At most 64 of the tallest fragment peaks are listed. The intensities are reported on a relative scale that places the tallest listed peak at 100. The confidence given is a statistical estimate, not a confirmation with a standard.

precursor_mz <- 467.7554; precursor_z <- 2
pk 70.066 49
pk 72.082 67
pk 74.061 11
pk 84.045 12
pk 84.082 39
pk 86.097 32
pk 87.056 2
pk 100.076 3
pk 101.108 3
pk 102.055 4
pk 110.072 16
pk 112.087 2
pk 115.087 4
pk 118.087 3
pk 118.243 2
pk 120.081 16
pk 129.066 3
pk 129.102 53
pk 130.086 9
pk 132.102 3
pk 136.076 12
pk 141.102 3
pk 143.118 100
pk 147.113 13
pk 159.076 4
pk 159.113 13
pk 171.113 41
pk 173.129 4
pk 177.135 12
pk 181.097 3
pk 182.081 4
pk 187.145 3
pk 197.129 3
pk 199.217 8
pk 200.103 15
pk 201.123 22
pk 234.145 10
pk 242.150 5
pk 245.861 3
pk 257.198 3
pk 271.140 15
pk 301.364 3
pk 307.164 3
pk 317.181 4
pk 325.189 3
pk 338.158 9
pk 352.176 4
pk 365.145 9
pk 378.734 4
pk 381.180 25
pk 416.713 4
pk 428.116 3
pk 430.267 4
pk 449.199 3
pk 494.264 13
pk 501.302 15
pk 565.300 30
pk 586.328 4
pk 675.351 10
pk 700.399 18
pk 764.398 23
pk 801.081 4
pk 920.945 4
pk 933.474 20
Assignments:
| m/z | ion |
|---|---|
| 147.113 | y1 +K |
| 234.145 | y2 +S |
| 381.180 | y3 +M(ox) |
| 494.264 | y4 +I |
| 565.300 | y5 +A |
| 764.398 | y7 +AQ |
| 171.113 | b2 +AV |
| 242.150 | b3 +A |
| 129.102 | y1-18 |
| 130.086 | y1-17 |
| 317.181 | y3-64 |
| 430.267 | y4-64 |
| 501.302 | y5-64 |
| 675.351 | y6-18 |
| 700.399 | y7-64 |
| 143.118 | a2 |
| 200.103 | internal AQ |
| 271.140 | internal AQA |
| 72.082 | imm. V |
| 84.045 | imm. Q-17 |
| 84.082 | imm. K-17 |
| 86.097 | imm. L/I |
| 101.108 | imm. K |
Likeliest peptide: AVAQAIM(ox)SK
Confidence: firm
Modifications: oxidation on M7
Theoretical neutral mass: 933.4954 Da
Backbone bonds with an ion: 7 of 8
From protein: Glutathione hydrolase 5 proenzyme (GGT5, P36269)
Organism: Homo sapiens
Neutral mass: 933.496 Da
Order taken from the database: A1-V2

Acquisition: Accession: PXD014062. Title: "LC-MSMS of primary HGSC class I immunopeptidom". The sample derives from Homo sapiens. Sample details: material: ovarian tumor tissue; clinical group: high-grade serous ovarian carcinoma; extract: MHC class I immunoprecipitated peptides (W6/32). The peptides under study were measured in the absence of a protease digestion step. The peptides were measured on Q Exactive HF.